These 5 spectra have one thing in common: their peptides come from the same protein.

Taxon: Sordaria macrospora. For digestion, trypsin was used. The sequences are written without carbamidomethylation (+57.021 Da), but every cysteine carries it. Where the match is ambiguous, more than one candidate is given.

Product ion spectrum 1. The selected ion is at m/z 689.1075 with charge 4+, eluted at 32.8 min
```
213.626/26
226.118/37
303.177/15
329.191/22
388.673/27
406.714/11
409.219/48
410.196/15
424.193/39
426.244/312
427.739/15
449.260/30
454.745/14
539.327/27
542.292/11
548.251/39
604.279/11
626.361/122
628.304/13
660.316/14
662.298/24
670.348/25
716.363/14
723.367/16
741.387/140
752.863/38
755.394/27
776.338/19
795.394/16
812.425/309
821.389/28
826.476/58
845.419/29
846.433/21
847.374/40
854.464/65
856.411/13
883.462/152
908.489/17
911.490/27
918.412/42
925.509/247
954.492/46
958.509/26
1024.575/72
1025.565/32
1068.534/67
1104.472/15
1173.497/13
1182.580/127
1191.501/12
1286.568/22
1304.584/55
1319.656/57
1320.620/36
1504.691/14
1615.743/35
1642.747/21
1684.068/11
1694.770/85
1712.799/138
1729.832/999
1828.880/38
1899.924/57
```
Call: LGKQDQALAVPQGQHNNAAGESLPGPR
Est. probability: 99%
Other possibilities: nothing close
Peak assignments:
213.626,y4++
226.118,int PQ
329.191,y3
406.714,y8++
409.219,y4-NH3
426.244,y4
427.739,b8++
454.745,b9-NH3++
539.327,y5
542.292,b5
626.361,y6
660.316,y13++
662.298,int PQGQHN
670.348,b6
723.367,b7-H2O
741.387,b7
752.863,y15++
755.394,y7
795.394,y8-NH3
812.425,y8
826.476,a8
854.464,b8
856.411,y17-H2O++
883.462,y9
908.489,b9-NH3
925.509,b9
954.492,y10
1024.575,b10
1068.534,y11
1182.580,y12
1319.656,y13
1615.743,y16-NH3
1712.799,y17-NH3
1729.832,y17
1828.880,y18
1899.924,y19

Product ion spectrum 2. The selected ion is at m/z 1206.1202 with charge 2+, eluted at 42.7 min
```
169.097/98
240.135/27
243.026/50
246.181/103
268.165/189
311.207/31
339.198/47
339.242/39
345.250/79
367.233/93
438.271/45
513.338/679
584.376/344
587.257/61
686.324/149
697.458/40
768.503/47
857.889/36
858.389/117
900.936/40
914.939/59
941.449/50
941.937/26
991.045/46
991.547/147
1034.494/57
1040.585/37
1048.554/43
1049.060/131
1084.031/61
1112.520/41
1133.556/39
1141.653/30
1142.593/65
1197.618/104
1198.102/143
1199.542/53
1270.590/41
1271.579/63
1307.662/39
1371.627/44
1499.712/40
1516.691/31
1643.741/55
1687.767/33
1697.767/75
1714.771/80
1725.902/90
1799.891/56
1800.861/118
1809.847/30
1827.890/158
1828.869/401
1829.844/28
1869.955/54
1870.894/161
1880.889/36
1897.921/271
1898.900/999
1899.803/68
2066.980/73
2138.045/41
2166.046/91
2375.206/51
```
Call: WEDRVPSNQSATGSQAIAPAVVK
Est. probability: 99%
Other possibilities: nothing close
Peak assignments:
169.097,int AP
240.135,int APA
246.181,y2
268.165,int PAV
345.250,y3
367.233,int PAVV
513.338,y5
584.376,y6
587.257,b4
686.324,b5
697.458,y7
768.503,y8
857.889,b16++
941.449,b18-NH3++
991.045,y20++
1048.554,y21++
1112.520,b9
1141.653,y12
1197.618,p-NH3++
1199.542,b10
1270.590,b11
1371.627,b12
1643.741,b15
1697.767,b16-NH3
1714.771,b16
1725.902,y18
1809.847,b17-H2O
1870.894,a18
1880.889,b18-H2O
1898.900,b18
2066.980,b20
2166.046,b21

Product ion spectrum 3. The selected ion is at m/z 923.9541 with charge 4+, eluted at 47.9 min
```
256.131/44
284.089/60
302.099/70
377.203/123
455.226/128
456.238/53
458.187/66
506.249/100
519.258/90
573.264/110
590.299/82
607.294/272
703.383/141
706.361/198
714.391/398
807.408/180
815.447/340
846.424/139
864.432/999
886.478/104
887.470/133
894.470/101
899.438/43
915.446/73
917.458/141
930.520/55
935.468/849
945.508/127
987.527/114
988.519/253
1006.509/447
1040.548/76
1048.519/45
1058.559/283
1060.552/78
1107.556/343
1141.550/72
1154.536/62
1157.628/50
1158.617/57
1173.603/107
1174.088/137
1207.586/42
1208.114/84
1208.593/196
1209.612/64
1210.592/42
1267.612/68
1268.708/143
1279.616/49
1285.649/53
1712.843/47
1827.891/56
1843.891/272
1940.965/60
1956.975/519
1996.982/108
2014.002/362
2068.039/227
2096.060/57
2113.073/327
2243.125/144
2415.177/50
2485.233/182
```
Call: FDKQALLENQNNKDNAIGVEGDATTAAGTVTETEK
Est. probability: 99%
Other possibilities: nothing close
Peak assignments:
284.089,int EGD-H2O
302.099,int EGD
377.203,y3
506.249,y4
519.258,b4
573.264,b5-NH3
590.299,b5
607.294,y5
703.383,b6
706.361,y6
807.408,y7
846.424,y8-H2O
864.432,y8
917.458,y9-H2O
935.468,y9
945.508,b8
1006.509,y10
1048.519,b19-NH3++
1107.556,y11
1141.550,b21-NH3++
1207.586,b22++
1208.593,y12
1843.891,b16
1956.975,b17
1996.982,b18-NH3
2014.002,b18
2096.060,b19-NH3
2113.073,b19
2485.233,b23

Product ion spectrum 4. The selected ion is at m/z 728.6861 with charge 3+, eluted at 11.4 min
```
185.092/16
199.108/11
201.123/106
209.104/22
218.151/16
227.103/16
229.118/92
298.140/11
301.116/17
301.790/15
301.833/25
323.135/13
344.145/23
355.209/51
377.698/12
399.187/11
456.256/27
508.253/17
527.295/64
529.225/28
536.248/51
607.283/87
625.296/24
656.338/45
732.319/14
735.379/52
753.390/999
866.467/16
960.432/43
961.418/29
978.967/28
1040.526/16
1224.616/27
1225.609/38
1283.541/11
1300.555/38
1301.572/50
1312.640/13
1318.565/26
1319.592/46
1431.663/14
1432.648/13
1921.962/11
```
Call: VEDGQSEKSPSSSIPEATHAK
Est. probability: 99%
Other possibilities: nothing close
Peak assignments:
185.092,int SP
199.108,int PE-CO
201.123,a2
209.104,int HA
218.151,y2
227.103,int PE
229.118,b2
298.140,int PEA
301.116,int DGQ
344.145,b3
355.209,y3
399.187,int PEAT
456.256,y4
527.295,y5
529.225,b5
536.248,int PEATH
607.283,int PEATHA
656.338,y6
735.379,y7-H2O
753.390,y7
866.467,y8
960.432,b9
1040.526,y10
1224.616,y12
1225.609,y12 iso1
1300.555,b13-H2O
1318.565,b13
1431.663,b14

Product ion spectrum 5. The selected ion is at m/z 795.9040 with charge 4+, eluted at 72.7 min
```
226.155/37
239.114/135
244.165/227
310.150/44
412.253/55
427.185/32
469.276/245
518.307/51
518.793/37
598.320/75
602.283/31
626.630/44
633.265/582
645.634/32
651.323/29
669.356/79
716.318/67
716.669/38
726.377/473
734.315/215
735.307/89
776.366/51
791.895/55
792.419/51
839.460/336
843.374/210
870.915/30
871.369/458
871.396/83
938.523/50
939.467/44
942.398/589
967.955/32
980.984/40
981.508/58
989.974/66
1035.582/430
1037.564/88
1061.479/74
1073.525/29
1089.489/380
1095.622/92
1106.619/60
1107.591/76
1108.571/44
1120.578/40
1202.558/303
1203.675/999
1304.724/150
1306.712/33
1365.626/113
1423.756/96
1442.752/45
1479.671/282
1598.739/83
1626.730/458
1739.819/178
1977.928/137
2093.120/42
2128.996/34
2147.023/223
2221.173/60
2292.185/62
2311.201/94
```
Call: RTMEDTHAFLYNFLHTPAPVLGAEGPAPK
Est. probability: 99%
Other possibilities: nothing close
Peak assignments:
226.155,y2-H2O
239.114,int TH
244.165,y2
310.150,int THA
412.253,y4
427.185,b7-H2O++
469.276,y5
598.320,y6
633.265,b5
669.356,y7
726.377,y8
734.315,b6
839.460,y9
843.374,a7
871.369,b7
938.523,y10
942.398,b8
981.508,y19-NH3++
1035.582,y11
1037.564,y20-H2O++
1061.479,a9
1073.525,b18++
1089.489,b9
1106.619,y12
1202.558,b10
1203.675,y13
1304.724,y14
1365.626,b11
1423.756,y15-H2O
1479.671,b12
1598.739,a13
1626.730,b13
1739.819,b14
1977.928,b16
2128.996,b18-NH3
2221.173,y21-H2O

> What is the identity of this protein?
PPM-type phosphatase domain-containing protein (SMACR_12795, A0A8S8ZX56).

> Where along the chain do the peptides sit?
LGKQDQALAVPQGQHNNAAGESLPGPR (128-154), RTMEDTHAFLYNFLHTPAPVLGAEGPAPK (171-199), WEDRVPSNQSATGSQAIAPAVVK (299-321), VEDGQSEKSPSSSIPEATHAK (329-349), FDKQALLENQNNKDNAIGVEGDATTAAGTVTETEK (499-533).

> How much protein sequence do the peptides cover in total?
135 of 623 residues, which is 22%.